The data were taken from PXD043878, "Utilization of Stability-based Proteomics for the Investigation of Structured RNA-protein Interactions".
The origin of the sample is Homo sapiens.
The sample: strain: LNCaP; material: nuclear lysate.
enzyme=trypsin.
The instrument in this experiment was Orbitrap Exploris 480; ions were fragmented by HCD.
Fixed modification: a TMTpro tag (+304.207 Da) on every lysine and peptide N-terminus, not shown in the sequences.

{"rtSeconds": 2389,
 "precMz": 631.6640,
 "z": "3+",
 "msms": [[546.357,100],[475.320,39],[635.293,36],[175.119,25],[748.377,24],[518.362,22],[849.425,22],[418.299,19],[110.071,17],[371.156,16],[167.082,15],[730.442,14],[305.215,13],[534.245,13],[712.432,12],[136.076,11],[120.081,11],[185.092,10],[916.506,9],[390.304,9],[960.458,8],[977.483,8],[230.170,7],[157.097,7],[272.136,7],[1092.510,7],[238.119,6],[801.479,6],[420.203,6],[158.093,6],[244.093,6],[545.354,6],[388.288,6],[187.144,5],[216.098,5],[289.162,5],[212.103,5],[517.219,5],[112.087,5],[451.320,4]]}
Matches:
- IGAPSADQTLTNMNR [99%]
Modifications: only the fixed ones | Chemical formula: C72[13C]7H134N22[15N]2O27S | Cleavages seen: 13 of 14 | From protein: E3 ubiquitin-protein ligase UHRF2 (UHRF2, Q96PU4) | Location: 521-535 | Taxon: Homo sapiens | Neutral mass: 1891.970 Da | Order taken from the database: P4-S5
Marked peaks: 175.12 [y1] | 289.16 [y2] | 420.20 [y3] | 534.25 [y4] | 635.29 [y5] | 748.38 [y6] | 849.43 [y7] | 977.48 [y8] | 1092.51 [y9] | 418.30 [b1] | 475.32 [b2] | 546.36 [b3] | 730.44 [b5] | 801.48 [b6] | 916.51 [b7] | 158.09 [y1-NH3] | 272.14 [y2-NH3] | 517.22 [y4-NH3] | 960.46 [y8-NH3] | 712.43 [b5-H2O] | 390.30 [a1] | 518.36 [a3] | 157.10 [internal-PS-CO] | 167.08 [internal-PS-H2O] | 185.09 [internal-PS] | 216.10 [internal-TN] | 244.09 [internal-DQ] | 371.16 [internal-PSAD] | 112.09 [imm(R-NH3)] | 305.22 [tag ion]